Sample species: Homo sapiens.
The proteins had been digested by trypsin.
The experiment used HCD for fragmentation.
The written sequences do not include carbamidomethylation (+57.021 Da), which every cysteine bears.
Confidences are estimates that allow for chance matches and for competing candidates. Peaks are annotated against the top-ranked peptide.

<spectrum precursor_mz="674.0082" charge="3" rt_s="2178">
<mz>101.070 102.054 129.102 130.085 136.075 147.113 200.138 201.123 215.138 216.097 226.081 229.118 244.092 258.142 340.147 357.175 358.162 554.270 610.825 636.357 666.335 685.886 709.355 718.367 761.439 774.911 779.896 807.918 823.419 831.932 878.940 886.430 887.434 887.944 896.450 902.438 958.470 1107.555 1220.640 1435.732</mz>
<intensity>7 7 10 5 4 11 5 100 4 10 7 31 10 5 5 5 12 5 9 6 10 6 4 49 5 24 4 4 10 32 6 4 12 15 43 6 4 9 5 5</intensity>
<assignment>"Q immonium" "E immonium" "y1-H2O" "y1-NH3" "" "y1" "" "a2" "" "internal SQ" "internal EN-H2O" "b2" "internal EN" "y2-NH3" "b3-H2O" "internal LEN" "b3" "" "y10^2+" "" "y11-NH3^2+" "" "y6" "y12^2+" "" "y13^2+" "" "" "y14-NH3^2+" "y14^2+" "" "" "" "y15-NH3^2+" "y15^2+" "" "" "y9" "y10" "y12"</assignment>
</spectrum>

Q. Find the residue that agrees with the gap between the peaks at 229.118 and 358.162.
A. The two peaks differ by 129.044; this matches glutamate (E), residue mass 129.043.

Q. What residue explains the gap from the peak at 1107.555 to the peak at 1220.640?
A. A difference of 113.085 is observed; it matches leucine or isoleucine (L/I), residue mass 113.084.

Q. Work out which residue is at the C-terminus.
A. K, that is, lysine.

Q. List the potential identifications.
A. {"DLENLSQIQNREFGTQK": "confident"}

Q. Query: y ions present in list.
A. y1, y6, y9, y10, y12, y13, y14 and y15.

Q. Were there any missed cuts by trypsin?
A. It contains 1, located after R11.

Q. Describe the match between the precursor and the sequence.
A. The expected m/z is 674.0080, making the error +0.3 ppm.